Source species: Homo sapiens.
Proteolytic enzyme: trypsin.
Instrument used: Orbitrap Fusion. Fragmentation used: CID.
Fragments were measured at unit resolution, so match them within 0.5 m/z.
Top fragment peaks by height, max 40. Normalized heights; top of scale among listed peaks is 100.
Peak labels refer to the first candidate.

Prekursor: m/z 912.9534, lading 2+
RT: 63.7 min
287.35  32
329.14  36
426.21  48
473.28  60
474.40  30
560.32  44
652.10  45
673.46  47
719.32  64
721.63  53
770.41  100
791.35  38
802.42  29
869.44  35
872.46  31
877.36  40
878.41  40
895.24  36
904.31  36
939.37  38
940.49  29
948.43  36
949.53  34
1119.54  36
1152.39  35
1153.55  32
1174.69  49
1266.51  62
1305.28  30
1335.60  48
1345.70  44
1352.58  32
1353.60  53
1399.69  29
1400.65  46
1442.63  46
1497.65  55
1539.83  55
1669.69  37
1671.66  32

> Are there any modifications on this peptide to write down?
Yes. On the peptide: a TMT 6/10/11-plex tag on K13.

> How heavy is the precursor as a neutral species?
First m/z − 1.00728, then × 2: 1823.892 Da.

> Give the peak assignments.
y2: 473.28
y3: 560.32
y4: 673.46
y5: 802.42
y6: 939.37
y11^2: 791.35
b9: 1152.39
b11: 1352.58
y10-H2O: 1399.69
p-H2O^2: 904.31
b9 13C: 1153.55

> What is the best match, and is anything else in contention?
MLYYGEEHELSPK(tmt)
Confidence: almost certain, 99%